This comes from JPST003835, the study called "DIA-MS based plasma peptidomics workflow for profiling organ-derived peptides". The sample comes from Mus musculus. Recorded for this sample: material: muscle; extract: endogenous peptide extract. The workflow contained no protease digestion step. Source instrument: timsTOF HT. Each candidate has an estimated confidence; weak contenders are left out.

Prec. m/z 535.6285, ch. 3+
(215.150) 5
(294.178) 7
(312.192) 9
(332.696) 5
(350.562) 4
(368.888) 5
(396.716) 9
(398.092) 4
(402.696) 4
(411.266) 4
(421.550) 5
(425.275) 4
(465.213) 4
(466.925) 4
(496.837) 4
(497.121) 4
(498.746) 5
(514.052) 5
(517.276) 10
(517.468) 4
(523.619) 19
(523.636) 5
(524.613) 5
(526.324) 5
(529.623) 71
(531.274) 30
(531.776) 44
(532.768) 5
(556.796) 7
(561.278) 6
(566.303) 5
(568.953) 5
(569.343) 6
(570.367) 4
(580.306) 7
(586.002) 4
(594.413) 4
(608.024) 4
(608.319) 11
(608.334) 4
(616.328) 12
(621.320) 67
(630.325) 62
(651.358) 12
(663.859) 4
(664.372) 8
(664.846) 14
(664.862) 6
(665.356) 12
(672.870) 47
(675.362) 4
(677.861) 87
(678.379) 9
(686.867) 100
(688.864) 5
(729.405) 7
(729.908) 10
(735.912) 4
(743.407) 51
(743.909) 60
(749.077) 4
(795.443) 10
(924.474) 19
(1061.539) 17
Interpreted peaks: int. PTL (312.19), y7-18(2+) (396.72), int. PTLL (425.28), int. EHPT (465.21), y5-18 (526.32), precursor-18(3+) (529.62), b9(2+) (531.27), b5 (569.34), b11-18(2+) (621.32), b11(2+) (630.33), y12-18(2+) (672.87), b12-18(2+) (677.86), b12(2+) (686.87), y13-18(2+) (729.41), y13-17(2+) (729.91), b13(2+) (743.41), b13(2+) 13C (743.91), b7 (795.44), b8 (924.47), b9 (1061.54)
Ranking:
1. ELRVAPEEHPTLLT (99%)
Mods: none; Monoisotopic mass: 1603.8570 Da; Precursor mass error: +4.2 ppm; Share of listed intensity explained: 69%; Bond coverage: 7 of 13; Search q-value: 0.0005; Measured neutral mass: 1603.864 Da